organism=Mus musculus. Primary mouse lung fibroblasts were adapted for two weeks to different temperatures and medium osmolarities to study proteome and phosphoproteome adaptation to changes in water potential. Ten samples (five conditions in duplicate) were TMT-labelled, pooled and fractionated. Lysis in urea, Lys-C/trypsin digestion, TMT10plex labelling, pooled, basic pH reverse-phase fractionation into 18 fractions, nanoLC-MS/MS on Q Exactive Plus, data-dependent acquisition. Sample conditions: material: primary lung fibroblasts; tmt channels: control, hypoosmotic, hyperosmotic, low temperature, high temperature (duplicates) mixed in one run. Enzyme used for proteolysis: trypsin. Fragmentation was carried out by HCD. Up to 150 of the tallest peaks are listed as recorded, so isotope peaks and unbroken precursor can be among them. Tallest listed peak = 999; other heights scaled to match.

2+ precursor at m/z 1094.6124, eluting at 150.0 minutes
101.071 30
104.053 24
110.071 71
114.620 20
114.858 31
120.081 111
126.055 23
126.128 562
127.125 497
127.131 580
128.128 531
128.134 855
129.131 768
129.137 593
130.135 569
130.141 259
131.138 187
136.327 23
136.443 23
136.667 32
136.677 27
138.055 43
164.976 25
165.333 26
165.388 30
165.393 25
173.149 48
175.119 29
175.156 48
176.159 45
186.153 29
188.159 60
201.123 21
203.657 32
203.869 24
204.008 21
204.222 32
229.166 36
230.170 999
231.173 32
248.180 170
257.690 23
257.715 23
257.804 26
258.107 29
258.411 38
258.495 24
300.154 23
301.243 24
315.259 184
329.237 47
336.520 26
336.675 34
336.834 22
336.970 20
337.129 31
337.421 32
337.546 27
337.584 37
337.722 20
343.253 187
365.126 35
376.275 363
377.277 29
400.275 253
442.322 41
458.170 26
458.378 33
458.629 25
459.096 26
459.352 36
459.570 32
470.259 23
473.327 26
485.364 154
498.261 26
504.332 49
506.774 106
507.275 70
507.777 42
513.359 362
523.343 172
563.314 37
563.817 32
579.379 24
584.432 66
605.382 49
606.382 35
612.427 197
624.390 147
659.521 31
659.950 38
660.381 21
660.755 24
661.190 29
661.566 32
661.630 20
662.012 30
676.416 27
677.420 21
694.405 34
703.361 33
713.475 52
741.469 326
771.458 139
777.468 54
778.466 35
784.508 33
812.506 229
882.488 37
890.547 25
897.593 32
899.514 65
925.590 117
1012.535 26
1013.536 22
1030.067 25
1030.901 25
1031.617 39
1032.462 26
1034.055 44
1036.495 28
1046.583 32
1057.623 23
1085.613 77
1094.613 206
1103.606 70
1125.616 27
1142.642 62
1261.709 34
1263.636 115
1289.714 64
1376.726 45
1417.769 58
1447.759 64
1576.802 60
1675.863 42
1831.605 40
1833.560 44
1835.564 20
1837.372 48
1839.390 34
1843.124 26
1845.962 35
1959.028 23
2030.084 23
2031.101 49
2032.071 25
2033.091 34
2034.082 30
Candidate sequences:
1. [TMT6plex]-IGLVEALC[Carbamidomethyl]GFQFTFK[TMT6plex] [99%]
PTMs: a TMT 6/10/11-plex tag on the N-terminus, carbamidomethylation on C8 and a TMT 6/10/11-plex tag on K15
Elemental formula: C98[13C]8H164N20[15N]2O25S
Precursor error: -3.0 ppm
Intensity explained: 77%
Cleavages seen: 14 of 14
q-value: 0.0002
Source protein: DnaJ homolog subfamily A member 2 (Dnaja2, Q9QYJ0)
Observed mass: 2187.210 Da
Order not fixed by the main ion series: none
Peak identities: 101.071 [imm(Q)]; 120.081 [imm(F)]; 126.128 [tag reporter]; 127.125 [tag reporter]; 127.131 [tag reporter]; 128.128 [tag reporter]; 128.134 [tag reporter]; 129.131 [tag reporter]; 129.137 [tag reporter]; 130.135 [tag reporter]; 130.141 [tag reporter]; 131.138 [tag reporter]; 230.170 [cleaved tag]; 231.173 [cleaved tag iso1]; 300.154 [internal VEA]; 315.259 [a1]; 343.253 [b1]; 365.126 [internal C[Carbamidomethyl]GF]; 376.275 [y1]; 377.277 [y1 iso1]; 400.275 [b2]; 485.364 [a3]; 513.359 [b3]; 523.343 [y2]; 584.432 [a4]; 606.382 [y3-H2O]; 612.427 [b4]; 624.390 [y3]; 713.475 [a5]; 741.469 [b5]; 771.458 [y4]; 784.508 [a6]; 812.506 [b6]; 882.488 [y5-NH3]; 897.593 [a7]; 899.514 [y5]; 925.590 [b7]; 1046.583 [y6]; 1057.623 [a8]; 1085.613 [b8]; 1094.613 [precursor(2+)]; 1103.606 [y7]; 1142.642 [b9]; 1261.709 [a10]; 1263.636 [y8]; 1289.714 [b10]; 1376.726 [y9]; 1417.769 [b11]; 1447.759 [y10]; 1576.802 [y11]; 1675.863 [y12]; 1845.962 [y14]